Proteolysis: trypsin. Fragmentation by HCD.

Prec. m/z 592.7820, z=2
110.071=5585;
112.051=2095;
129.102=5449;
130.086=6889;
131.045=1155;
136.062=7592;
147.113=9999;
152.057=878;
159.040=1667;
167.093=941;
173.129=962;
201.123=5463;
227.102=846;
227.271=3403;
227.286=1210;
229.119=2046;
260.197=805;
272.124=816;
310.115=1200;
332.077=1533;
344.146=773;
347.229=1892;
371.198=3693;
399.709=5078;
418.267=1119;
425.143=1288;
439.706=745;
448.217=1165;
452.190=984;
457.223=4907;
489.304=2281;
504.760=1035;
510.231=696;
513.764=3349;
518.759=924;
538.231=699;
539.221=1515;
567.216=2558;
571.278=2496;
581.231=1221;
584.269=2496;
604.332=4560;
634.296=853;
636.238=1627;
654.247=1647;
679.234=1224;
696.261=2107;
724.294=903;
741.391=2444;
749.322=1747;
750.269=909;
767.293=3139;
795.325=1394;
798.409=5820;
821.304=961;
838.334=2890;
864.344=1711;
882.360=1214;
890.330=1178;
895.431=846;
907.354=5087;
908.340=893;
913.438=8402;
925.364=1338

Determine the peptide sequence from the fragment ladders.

In neutral form, the 2+ precursor at m/z 592.7820 has a mass of 1183.549 Da.

Start at 19.018 (water plus a proton) and follow the y series from the C-terminus:
y1 147.113: +128.095 = K
y2 260.197: +113.084 = L/I
y3 347.229: +87.032 = S
y4 418.267: +71.038 = A
y5 489.304: +71.037 = A
y6 604.332: +115.028 = D
y7 741.391: +137.059 = H
y8 798.409: +57.018 = G
y9 913.438: +115.029 = D
Subtract the last y ion from the whole peptide (MH+): 271.12 = a gap, perhaps D + R

b ions: N-terminus first, starting mass one proton (1.007):
b1 159.040: +158.033 = D with the terminal +43.01
b2 272.124: +113.084 = L/I
b(n) 581.231: +309.107 = an open gap
b(n) 696.261: +115.030 = D
b(n) 767.293: +71.032 = A
b(n) 838.334: +71.041 = A
b(n) 925.364: +87.030 = S
From the last b ion up to MH+ less water: 241.18 = a gap, perhaps K + L/I

Spectrum assigned to [Carbamyl]-DIDGHDAASIK (calc. 1183.547 Da). The steps do not tell L from I, so the letters chosen there are not shown by the ladders.

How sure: probable, 90%
Annotated peaks:
ion	m/z
y1	147.113
y9	913.438
y1-NH3	130.086
y8	798.409
H immonium	110.071
internal-SI	201.123
y1-H2O	129.102
b9-H2O	907.354
y8²⁺	399.709
y9²⁺	457.223
y6	604.332
y7²⁺	371.198
y10²⁺	513.764
b7	767.293
b8	838.334
parent-NH3²⁺	584.269
y7	741.391
y5	489.304
b6	696.261
internal-ID	229.119
y3	347.229
b1	159.040
b9	925.364
internal-DGHD	425.143
b5	581.231
internal-DGH	310.115
y9-H2O²⁺	448.217
a1	131.045
y4	418.267
y10-H2O²⁺	504.760
internal-SI-CO	173.129
y9-H2O	895.431
b2	272.124
y2	260.197